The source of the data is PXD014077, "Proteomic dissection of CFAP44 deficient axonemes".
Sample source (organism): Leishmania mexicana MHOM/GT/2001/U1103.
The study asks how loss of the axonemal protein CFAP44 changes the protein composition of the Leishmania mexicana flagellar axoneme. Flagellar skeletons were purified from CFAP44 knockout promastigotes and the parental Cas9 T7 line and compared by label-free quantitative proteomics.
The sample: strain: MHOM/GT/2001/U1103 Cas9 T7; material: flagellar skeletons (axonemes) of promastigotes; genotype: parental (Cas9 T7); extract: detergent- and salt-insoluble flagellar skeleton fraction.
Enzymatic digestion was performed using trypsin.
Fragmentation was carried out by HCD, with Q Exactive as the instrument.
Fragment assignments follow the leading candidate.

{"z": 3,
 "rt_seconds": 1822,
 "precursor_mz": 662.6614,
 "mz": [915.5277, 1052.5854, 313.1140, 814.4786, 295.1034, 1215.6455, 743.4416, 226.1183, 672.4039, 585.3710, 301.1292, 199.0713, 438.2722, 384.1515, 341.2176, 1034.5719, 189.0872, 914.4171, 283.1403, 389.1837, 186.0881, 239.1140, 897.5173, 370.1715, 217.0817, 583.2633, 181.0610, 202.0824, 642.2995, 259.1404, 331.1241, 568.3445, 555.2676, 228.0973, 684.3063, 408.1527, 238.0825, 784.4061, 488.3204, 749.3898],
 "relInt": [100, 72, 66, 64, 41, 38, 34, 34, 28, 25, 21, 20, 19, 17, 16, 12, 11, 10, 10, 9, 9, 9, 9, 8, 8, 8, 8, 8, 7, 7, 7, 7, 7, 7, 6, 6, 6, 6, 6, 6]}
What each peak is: y4 = 488.32, y5 +P = 585.37, y6 +S = 672.40, y7 +A = 743.44, y8 +A = 814.48, y9 +T = 915.53, y10 +H = 1052.59, y11 +Y = 1215.65, y14++ +GPQ = 749.39, b2 +ES = 217.08, b3 +N = 331.12, y5-NH3 = 568.34, y9-H2O = 897.52, y10-H2O = 1034.57, b2-H2O = 199.07, b3-H2O = 313.11, b4-H2O = 384.15, a2 = 189.09, int NA = 186.09, int SN = 202.08, int PQ = 226.12, int HT = 239.11, int GPQ = 283.14, int YH = 301.13, int SGPQ = 370.17, int PQY = 389.18
Peptide call: ESNASGPQYHTAASPTVLR
Probability correct: 0.99
Not ruled out: none close
Mods: none
Mass error: +1.1 ppm
Share of listed intensity explained: 80%
Backbone bonds with an ion: 11 of 18
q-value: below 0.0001
Species: Leishmania mexicana
Order taken from the database: E1-S2, A4-S5, G6-Q8, T16-R19